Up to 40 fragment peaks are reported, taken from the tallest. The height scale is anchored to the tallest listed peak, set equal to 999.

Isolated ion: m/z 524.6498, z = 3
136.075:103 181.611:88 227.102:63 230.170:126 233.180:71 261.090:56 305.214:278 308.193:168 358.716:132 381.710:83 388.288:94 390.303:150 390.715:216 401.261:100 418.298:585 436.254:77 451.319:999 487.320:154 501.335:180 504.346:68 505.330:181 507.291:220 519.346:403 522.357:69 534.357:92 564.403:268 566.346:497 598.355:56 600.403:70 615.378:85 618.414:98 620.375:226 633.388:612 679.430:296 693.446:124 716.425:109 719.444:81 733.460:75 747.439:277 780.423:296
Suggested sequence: [TMTpro]-LSQM[Oxidation]ILDK[TMTpro]
Posterior probability: 0.99
Modified residues: a TMTpro tag on the N-terminus, oxidation on M4 and a TMTpro tag on K8 | Share of listed intensity explained: 54% | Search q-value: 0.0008 | Protein match: 26S proteasome non-ATPase regulatory subunit 11 (PSMD11, O00231) | Residues: 365-372 | Measured neutral mass: 1570.928 Da | Stretches of unproven order: none
Peaks accounted for: {"y1": 451.319, "y2": 566.346, "y3": 679.430, "b1": 418.298, "b2": 505.330, "b3": 633.388, "b4": 780.423, "b2-H2O": 487.320, "b3-H2O": 615.378, "b4-CH4SO": 716.425, "a1": 390.303, "tag ion": 305.214}

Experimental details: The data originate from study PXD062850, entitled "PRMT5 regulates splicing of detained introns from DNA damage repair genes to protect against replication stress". Biological source: Homo sapiens. Sample details: material: Merkel cell carcinoma cells. The digestion used trypsin. MS/MS on Orbitrap Eclipse, fragmentation by HCD.